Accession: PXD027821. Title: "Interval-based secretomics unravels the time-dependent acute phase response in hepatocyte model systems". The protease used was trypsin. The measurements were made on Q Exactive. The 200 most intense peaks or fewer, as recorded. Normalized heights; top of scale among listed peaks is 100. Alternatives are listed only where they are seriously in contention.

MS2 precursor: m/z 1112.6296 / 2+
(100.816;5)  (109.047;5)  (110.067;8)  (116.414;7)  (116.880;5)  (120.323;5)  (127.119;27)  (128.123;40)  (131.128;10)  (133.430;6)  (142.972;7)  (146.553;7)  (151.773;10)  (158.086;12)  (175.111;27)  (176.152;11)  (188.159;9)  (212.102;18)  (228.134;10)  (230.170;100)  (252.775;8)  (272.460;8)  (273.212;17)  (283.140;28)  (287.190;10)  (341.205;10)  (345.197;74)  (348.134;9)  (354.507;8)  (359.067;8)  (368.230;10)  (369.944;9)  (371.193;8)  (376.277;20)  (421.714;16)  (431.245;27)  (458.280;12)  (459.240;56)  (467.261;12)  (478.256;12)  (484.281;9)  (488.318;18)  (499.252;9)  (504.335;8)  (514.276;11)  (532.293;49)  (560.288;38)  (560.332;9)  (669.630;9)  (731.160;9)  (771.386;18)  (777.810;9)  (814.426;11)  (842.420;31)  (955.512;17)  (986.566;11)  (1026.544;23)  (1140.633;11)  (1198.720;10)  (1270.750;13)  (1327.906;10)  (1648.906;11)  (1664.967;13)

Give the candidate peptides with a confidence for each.
(+229.16)-DNTPNAIAIVQLQELSLR, 0.99

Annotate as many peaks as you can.
* 127.119 = reporter
* 128.123 = reporter
* 230.170 = tag ion
* 283.140 = int PNA
* 345.197 = b1
* 371.193 = int LQE
* 431.245 = a2
* 459.240 = b2
* 467.261 = int PNAIA
* 484.281 = int LQEL
* 488.318 = y4
* 499.252 = int QLQE
* 532.293 = a3
* 560.288 = b3
* 771.386 = b5
* 814.426 = a6
* 842.420 = b6
* 955.512 = b7
* 986.566 = y8
* 1026.544 = b8
* 1198.720 = y10
* 1664.967 = y15

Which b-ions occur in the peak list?
b1, b2, b3, b5, b6, b7 and b8.

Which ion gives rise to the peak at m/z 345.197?
The peak at m/z 345.197 belongs to b1, i.e. the first residue (D), charge 1+.